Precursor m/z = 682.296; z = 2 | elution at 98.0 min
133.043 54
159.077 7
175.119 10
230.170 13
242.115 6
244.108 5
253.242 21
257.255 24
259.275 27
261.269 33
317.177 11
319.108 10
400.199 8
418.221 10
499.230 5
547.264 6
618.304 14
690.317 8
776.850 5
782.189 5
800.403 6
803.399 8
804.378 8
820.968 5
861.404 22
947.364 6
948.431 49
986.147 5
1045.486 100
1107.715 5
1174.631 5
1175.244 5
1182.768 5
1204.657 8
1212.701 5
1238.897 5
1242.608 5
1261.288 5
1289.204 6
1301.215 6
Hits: {"TGC[+57.0215]PSGWAEGWR": "99%"}
PTMs: carbamidomethylation on C3 | Theoretical neutral mass: 1362.5775 Da | Share of listed intensity explained: 56% | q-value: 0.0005 | Precursor neutral mass: 1362.577 Da | Stretches of unproven order: T1-G2, G10-W11
Fragment annotation:
133.043,Imm-C(cam)
159.077,b2
175.119,y1
242.115,internal PSG
244.108,internal GW
319.108,b3
418.221,y3
499.230,internal PSGWA
547.264,y4
618.304,y5
804.378,y6
861.404,y7
948.431,y8
1045.486,y9

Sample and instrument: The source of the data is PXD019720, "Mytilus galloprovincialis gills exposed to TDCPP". In terms of species, the sample is from Mytilus galloprovincialis. Conditions of this sample: run type: fraction series; material: gills; mixed conditions: control, solvent control (acetone) and TDCPP 10 µg/L at 7 and 28 days; extract: high pH reversed-phase peptide fraction; fraction: fraction 2. Digest: trypsin. Data acquired on LTQ Orbitrap Elite.